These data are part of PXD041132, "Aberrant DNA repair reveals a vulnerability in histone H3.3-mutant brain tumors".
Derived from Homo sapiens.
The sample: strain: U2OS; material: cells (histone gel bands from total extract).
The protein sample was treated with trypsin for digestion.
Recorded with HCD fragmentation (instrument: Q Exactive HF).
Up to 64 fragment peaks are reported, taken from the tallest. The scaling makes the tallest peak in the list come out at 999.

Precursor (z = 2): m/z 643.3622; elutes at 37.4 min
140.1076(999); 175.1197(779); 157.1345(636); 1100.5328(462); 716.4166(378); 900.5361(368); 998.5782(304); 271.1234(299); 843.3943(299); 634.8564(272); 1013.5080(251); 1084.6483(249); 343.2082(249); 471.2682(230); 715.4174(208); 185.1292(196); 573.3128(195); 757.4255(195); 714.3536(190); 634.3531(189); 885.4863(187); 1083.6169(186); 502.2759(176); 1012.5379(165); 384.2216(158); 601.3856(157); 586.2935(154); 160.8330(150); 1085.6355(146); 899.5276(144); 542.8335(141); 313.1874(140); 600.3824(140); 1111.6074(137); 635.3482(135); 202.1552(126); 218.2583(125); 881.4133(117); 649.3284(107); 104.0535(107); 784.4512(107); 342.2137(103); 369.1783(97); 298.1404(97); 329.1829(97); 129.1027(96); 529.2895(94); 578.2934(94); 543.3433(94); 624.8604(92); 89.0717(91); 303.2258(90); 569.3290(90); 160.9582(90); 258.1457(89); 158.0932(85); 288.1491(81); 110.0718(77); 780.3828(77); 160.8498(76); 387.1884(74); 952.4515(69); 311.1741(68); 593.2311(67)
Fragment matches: 175.12 [y1 +R], 502.28 [y5], 573.31 [y6 +A], 757.43 [y7 +K[Propionyl]], 885.49 [y8 +Q], 998.58 [y9 +I], 288.15 [b2 +MR], 529.29 [b4 +IQ], 784.45 [b6 +K[Propionyl]A], 1012.54 [b9 +GGN], 1111.61 [b10 +V], 158.09 [y1-17], 569.33 [y10-17^2+], 271.12 [b2-17], 384.22 [b6-17^2+], 1083.62 [a10], 634.35 [prec-18^2+], 634.86 [prec-17^2+], 313.19 [internal K[Propionyl]AG], 104.05 [immonium M]
Ranked matches:
- MRIQK[Propionyl]AGGNVR | 90%
Formula: C53H96N20O15S
Precursor error: +1.1 ppm
Share of listed intensity explained: 33%
Bonds covered: 7 of 10
Taxon: Homo sapiens